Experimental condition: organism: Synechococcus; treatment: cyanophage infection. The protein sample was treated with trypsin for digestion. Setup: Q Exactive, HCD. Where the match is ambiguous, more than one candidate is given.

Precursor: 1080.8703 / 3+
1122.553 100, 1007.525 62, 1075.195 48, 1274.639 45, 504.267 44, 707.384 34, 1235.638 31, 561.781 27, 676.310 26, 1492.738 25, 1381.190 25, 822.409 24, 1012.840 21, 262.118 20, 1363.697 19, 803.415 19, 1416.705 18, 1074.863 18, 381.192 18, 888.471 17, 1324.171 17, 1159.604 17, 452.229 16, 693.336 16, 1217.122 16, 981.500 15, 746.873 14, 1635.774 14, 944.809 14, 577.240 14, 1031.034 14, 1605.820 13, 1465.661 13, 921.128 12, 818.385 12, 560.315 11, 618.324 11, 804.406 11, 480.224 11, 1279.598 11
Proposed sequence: GFGFANVDDEKVADAVIEQLN(+0.98)GKDFGGSALR
How sure: 0.99
PTMs: deamidation on N21
Share of listed intensity explained: 95%
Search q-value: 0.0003
Precursor neutral mass: 3239.589 Da
Fragment assignments:
1122.553 100 <y11>, 1007.525 62 <y10>, 1075.195 48 <parent-17(3+)>, 1274.639 45 <y24(2+)>, 504.267 44 <y10(2+)>, 707.384 34 <y7>, 1235.638 31 <y12>, 561.781 27 <y11(2+)>, 676.310 26 <b7-17>, 1492.738 25 <y14>, 1381.190 25 <y26(2+)>, 822.409 24 <y8>, 1012.840 21 <y29(3+)>, 262.118 20 <b3>, 1363.697 19 <y13>, 803.415 19 <y15(2+)>, 1416.705 18 <y27(2+)>, 1074.863 18 <parent-18(3+)>, 381.192 18 <?>, 888.471 17 <y17(2+)>, 1324.171 17 <y25(2+)>, 1159.604 17 <y22(2+)>, 452.229 16 <a5>, 693.336 16 <b7>, 1217.122 16 <y23(2+)>, 981.500 15 <y19(2+)>, 746.873 14 <y14(2+)>, 1635.774 14 <b16>, 944.809 14 <?>, 577.240 14 <b6-17>, 1031.034 14 <y20(2+)>, 1605.820 13 <y15>, 1465.661 13 <b14>, 921.128 12 <?>, 818.385 12 <b16(2+)>, 560.315 11 <y6>, 618.324 11 <y12(2+)>, 804.406 11 <y8-18>, 480.224 11 <b5>, 1279.598 11 <b12>